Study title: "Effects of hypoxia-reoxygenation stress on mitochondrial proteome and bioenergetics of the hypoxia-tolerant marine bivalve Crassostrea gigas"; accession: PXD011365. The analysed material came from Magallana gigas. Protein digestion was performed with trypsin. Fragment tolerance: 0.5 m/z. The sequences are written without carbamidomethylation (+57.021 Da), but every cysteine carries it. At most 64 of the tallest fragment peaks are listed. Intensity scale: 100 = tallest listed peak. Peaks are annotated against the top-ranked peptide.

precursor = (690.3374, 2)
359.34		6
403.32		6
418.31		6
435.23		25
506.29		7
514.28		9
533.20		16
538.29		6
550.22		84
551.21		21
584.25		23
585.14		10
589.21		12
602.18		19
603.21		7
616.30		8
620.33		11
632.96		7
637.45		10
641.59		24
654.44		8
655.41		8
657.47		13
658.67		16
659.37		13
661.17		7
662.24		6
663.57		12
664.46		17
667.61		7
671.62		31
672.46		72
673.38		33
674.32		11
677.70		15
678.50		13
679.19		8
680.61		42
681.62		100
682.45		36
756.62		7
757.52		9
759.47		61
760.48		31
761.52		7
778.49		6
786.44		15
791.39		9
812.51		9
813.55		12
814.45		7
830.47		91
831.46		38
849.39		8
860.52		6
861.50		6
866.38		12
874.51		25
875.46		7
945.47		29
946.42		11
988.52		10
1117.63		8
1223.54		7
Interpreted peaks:
b3-NH3	418.31
b3	435.23
b4-NH3	533.20
b4	550.22
b4 iso1	551.21
y5	589.21
b5-NH3	661.17
precursor-H2O^2	681.62
b6	791.39
y7-H2O	812.51
y7	830.47
y7 iso1	831.46
b7-H2O	860.52
y8	945.47
y8 iso1	946.42
b8-H2O	988.52
b9-NH3	1117.63
y10	1223.54
Possible identities:
* RYDDQLSQQAR	99%
Mods: none
Calculated mass: 1378.6589 Da
Precursor error: +0.9 ppm